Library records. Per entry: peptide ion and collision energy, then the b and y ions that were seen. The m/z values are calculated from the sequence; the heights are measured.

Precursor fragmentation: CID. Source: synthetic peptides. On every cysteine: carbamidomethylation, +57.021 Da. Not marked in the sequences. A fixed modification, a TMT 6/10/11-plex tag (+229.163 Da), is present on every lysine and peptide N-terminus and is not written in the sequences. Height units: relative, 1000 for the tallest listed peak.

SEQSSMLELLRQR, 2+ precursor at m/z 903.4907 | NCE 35
[317.202,200] <b1>
[446.245,400] <b2>
[574.303,100] <b3>
[661.335,200] <b4>
[680.872,700] <y11^2>
[685.447,700] <y5>
[745.393,300] <y12^2>
[748.367,200] <b5>
[752.406,500] <b11^2>
[814.489,200] <y6>
[816.435,900] <b12^2>
[879.408,600] <b6>
[927.573,100] <y7>
[992.492,300] <b7>
[1058.614,100] <y8>
[1121.535,1000] <b8>
[1234.619,300] <b9>
[1347.703,200] <b10>
[1503.804,100] <b11>
[1631.862,300] <b12>

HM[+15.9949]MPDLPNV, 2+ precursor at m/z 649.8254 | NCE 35
[232.129,30] <y2>
[329.182,460] <y3>
[367.229,30] <b1>
[429.196,60] <b5^2>
[442.266,120] <y4>
[485.738,140] <b6^2>
[514.265,50] <b2>
[534.264,80] <b7^2>
[591.286,570] <b8^2>
[785.386,20] <y7>
[857.385,190] <b5>
[932.422,10] <y8>
[970.469,1000] <b6>

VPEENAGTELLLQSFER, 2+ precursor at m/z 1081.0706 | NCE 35
[329.239,170] <b1>
[451.230,10] <y3>
[538.262,60] <y4>
[555.334,80] <b3>
[567.811,10] <y9^2>
[646.846,10] <y11^2>
[666.321,80] <y5>
[682.364,20] <y12^2>
[684.377,90] <b4>
[739.386,20] <y13^2>
[779.405,130] <y6>
[798.419,70] <b5>
[868.429,20] <y15^2>
[869.457,70] <b6>
[892.489,90] <y7>
[916.955,110] <y16^2>
[926.478,80] <b7>
[1005.573,180] <y8>
[1027.526,430] <b8>
[1134.615,60] <y9>
[1156.568,110] <b9>
[1235.663,70] <y10>
[1269.652,70] <b10>
[1292.684,180] <y11>
[1363.722,90] <y12>
[1382.736,100] <b11>
[1477.765,150] <y13>
[1495.821,70] <b12>
[1606.807,120] <y14>
[1623.879,70] <b13>
[1710.911,10] <b14>
[1735.850,20] <y15>
[1832.902,1000] <y16>
[1987.022,80] <b16>

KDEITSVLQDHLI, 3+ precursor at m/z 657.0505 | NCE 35
[294.218,11] <b1^2>
[351.731,98] <b2^2>
[382.245,22] <y3>
[416.252,76] <b3^2>
[472.794,33] <b4^2>
[497.272,22] <y4>
[513.285,33] <y9^2>
[523.318,22] <b5^2>
[566.834,848] <b6^2>
[569.827,54] <y10^2>
[587.428,22] <b1>
[616.369,120] <b7^2>
[625.330,54] <y5>
[672.911,196] <b8^2>
[702.455,22] <b2>
[736.940,239] <b9^2>
[738.414,54] <y6>
[794.453,1000] <b10^2>
[831.498,22] <b3>
[837.483,11] <y7>
[862.983,43] <b11^2>
[919.525,11] <b12^2>
[1025.563,11] <y9>
[1267.689,22] <y11>

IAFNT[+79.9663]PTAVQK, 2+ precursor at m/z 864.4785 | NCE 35
[343.254,120] <b1>
[376.276,230] <y1>
[414.291,80] <b2>
[504.334,140] <y2>
[561.360,110] <b3>
[584.302,20] <y8^2>
[603.403,140] <y3>
[674.440,100] <y4>
[675.403,180] <b4>
[693.355,60] <y10^2>
[775.488,40] <y5>
[856.417,200] <b5>
[872.540,1000] <y6>
[953.469,10] <b6>
[1053.554,20] <y7>
[1054.517,20] <b7>
[1125.554,20] <b8>
[1167.597,50] <y8>
[1224.623,50] <b9>
[1314.666,30] <y9>
[1352.681,60] <b10>
[1385.703,90] <y10>